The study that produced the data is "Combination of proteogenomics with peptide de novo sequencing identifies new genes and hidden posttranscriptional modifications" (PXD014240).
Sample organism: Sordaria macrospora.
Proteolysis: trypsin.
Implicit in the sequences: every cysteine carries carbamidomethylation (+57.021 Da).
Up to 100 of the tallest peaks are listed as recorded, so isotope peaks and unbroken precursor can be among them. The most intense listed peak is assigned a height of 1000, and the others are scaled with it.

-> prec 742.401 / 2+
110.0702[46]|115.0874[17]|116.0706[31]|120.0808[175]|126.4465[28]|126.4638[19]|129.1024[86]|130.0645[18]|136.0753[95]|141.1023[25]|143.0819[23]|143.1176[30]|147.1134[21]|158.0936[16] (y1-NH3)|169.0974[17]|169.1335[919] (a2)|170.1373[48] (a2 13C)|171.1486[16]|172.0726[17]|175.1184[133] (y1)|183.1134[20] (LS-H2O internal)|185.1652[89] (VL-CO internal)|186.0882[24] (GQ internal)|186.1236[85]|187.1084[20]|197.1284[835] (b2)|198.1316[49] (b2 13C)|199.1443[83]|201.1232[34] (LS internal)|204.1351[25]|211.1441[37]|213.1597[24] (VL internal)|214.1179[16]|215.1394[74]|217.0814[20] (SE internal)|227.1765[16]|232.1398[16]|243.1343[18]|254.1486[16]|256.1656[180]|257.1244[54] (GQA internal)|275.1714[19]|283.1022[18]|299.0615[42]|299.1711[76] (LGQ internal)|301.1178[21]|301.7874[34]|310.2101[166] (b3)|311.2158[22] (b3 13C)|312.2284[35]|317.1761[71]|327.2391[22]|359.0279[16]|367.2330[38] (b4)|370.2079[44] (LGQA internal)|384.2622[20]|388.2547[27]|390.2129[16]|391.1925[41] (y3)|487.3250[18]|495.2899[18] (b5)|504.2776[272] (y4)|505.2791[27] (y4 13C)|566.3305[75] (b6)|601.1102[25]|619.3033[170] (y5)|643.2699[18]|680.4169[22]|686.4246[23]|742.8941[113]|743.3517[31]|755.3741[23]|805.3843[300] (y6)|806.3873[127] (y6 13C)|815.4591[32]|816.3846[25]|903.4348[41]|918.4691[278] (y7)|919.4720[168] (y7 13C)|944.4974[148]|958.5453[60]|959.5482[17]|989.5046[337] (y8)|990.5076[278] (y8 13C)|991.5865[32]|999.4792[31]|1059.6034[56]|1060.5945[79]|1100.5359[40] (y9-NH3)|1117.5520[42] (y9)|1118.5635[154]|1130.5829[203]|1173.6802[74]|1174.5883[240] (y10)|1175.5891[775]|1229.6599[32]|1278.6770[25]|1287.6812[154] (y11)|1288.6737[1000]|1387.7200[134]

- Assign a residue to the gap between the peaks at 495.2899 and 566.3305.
  A difference of 71.0406 is observed; it matches alanine (A), residue mass 71.0371.

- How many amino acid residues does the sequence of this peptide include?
  It has 13 residues.

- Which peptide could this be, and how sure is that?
  * PVLGQALWDLSER [99%]

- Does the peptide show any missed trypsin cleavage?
  None were missed.